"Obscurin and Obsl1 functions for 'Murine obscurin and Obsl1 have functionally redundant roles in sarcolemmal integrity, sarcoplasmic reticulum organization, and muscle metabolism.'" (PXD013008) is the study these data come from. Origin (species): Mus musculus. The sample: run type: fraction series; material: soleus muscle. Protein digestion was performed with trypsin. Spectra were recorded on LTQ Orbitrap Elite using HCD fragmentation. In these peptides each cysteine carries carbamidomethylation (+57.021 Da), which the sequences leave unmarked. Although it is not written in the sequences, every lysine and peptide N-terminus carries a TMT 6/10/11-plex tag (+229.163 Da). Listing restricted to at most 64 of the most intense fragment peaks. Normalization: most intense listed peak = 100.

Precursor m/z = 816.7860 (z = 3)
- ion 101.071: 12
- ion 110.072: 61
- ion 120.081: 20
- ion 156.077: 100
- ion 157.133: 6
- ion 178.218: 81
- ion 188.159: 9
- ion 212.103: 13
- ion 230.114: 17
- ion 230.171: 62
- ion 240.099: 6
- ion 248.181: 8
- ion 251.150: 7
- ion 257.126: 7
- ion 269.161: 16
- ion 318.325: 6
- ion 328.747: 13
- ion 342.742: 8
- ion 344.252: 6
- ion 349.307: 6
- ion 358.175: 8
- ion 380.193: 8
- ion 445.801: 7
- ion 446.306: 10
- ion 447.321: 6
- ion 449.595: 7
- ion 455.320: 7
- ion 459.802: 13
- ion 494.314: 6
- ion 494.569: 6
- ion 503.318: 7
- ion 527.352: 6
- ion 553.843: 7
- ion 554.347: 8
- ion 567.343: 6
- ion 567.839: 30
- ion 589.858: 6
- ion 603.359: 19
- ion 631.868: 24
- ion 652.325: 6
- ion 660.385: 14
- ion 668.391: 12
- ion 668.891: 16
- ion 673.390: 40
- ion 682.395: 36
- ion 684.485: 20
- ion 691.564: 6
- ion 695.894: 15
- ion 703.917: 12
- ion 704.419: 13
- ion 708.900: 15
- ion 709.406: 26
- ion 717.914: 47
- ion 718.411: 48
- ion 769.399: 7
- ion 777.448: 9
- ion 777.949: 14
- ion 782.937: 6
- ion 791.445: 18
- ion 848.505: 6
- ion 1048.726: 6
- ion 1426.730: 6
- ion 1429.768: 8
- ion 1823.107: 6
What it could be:
1) PKPHSEAGTAFIQTQQLH | confident, 99%
Theoretical neutral mass: 2447.3327 Da | Mass error: +1.4 ppm | Bonds covered: 11 of 17 | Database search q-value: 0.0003 | Protein match: Pyruvate kinase PKM (Pkm, P52480) | Species: Mus musculus | Observed mass: 2447.336 Da | Residues the ladder does not order: P1-K2, P3-H4, I12-Q16
What each peak is: y1 (156.077), y2 (269.161), b2 (684.485), b2^2+ (342.742), b4^2+ (459.802), b5^2+ (503.318), b6^2+ (567.839), b7^2+ (603.359), b8^2+ (631.868), b9^2+ (682.395), b10^2+ (717.914), b11^2+ (791.445), y2-18 (251.150), y3-17 (380.193), b5-18^2+ (494.314), b9-18^2+ (673.390), b10-18^2+ (708.900), b11-17^2+ (782.937), int QT-18 (212.103), int QT (230.114), int QQ (257.126), int QTQ (358.175), int KP (455.320), imm(Q) (101.071), imm(H) (110.072), imm(F) (120.081), whole tag (230.171), b10-18^2+ isotope (709.406), b10^2+ isotope (718.411)